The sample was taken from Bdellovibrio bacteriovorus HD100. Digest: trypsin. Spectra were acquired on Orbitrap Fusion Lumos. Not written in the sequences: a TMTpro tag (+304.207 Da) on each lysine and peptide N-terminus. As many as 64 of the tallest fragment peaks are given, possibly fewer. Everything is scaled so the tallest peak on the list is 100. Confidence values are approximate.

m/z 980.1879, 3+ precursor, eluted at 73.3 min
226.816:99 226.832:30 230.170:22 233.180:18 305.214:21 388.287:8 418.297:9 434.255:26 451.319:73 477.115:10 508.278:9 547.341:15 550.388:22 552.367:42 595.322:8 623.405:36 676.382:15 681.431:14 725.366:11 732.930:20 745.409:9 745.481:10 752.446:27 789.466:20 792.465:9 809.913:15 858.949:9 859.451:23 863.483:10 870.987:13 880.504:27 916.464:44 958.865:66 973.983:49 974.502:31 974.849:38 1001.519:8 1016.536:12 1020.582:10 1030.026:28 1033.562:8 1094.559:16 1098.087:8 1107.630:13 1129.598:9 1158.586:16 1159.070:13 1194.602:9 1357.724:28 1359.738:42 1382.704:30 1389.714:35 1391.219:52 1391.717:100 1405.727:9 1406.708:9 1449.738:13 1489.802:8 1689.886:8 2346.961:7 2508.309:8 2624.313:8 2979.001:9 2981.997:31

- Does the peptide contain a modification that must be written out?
  Nope.

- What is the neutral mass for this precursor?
  Multiplying (m/z − 1.00728) by 3 gives a neutral mass of 2937.542 Da.

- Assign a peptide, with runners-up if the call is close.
  LYYDRGEFTPAVDNLQEATK 0.99

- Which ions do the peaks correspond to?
  whole tag = 305.214; b1 = 418.297; y1 = 451.319; b5++ = 508.278; y2 = 552.367; y3 = 623.405; b9++ = 725.366; y11++ = 745.409; y4 = 752.446; b12++ = 858.949; b4 = 859.451; y5-NH3 = 863.483; y5 = 880.504; b13++ = 916.464; prec-NH3+++ = 974.502; b15++ = 1030.026; y7 = 1107.630; b17++ = 1158.586; b9 = 1449.738

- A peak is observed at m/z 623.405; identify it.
  At m/z 623.405 the ion is y3, which denotes the last 3 residues (ATK), charge 1+.

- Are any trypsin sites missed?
  Missed sites: 1, after R5.